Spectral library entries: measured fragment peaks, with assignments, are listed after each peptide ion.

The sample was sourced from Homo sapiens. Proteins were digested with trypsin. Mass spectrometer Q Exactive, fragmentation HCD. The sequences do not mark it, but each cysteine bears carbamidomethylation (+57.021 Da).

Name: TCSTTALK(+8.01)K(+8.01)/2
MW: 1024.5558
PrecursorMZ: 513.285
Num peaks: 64
101.072 4
110.071 3
115.021 4
119.074 4
119.082 80
120.081 37
129.102 4
130.065 4
133.043 11 immonium C(cam)
137.103 10
137.116 48 y1-18
145.097 12
155.081 3
155.127 19 y1
160.042 4
161.026 3
175.086 12
175.119 3
190.086 3
210.022 2
217.097 4
220.075 3
226.020 4
227.048 11
234.090 10 a2
235.107 100
240.097 3
242.147 4
250.199 3
252.035 19
258.109 4
262.086 23 b2
263.102 12
274.139 4 internal TTA
291.236 16 y2
315.156 2
343.161 16
360.150 8
361.171 11 internal STTA
369.148 3
369.648 3
378.152 13
381.165 4
404.319 8 y3
438.231 3
453.753 3 y8-18(2+)
458.772 3
462.763 8 y8(2+)
474.255 3
475.356 4 y4
478.262 3
479.236 3
566.263 25
570.241 4
576.403 3 y5
657.272 17
658.285 3
677.451 15 y6
746.464 3 y7-18
763.485 6
764.483 45 y7
924.501 4
995.714 3
1015.300 3
Probability correct: 99%

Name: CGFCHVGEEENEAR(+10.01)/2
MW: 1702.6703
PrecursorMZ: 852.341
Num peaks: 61
110.071 30 immonium H
115.087 2
120.081 9 immonium F
127.050 3
133.043 7 a1
136.076 2
167.104 2
175.119 4
178.053 7
185.127 16 y1
190.064 2 a2
209.139 3 internal HV-28
218.060 24 b2
237.135 4 internal HV
256.164 30 y2
298.097 12 internal CH
299.170 3
337.133 7 a3
365.127 33 b3
382.152 4
385.203 3 y3
397.165 4 internal CHV
445.165 2 internal FCH
482.223 2 y4-17
497.159 3 a4
499.249 5 y4
525.156 13 b4
560.279 3
571.208 8
590.266 15 y10(2+)
617.193 7
628.292 9 y5
634.220 16 a5
642.278 3
645.190 10
659.342 3
662.215 27 b5
670.277 11 y11(2+)
701.262 3
720.576 3
726.234 6
733.283 14
744.018 7
757.337 18 y6
761.285 21 b6
768.227 9
772.319 3 y13(2+)
784.847 5
843.336 9 p-18(2+)
843.827 17 p-17(2+)
882.907 4
886.364 9 y7
901.527 3
925.373 4
942.384 11
943.398 100 y8
1024.426 3
1041.462 4
1042.466 45 y9
1179.517 25 y10
1339.552 4 y11
Probability correct: 99%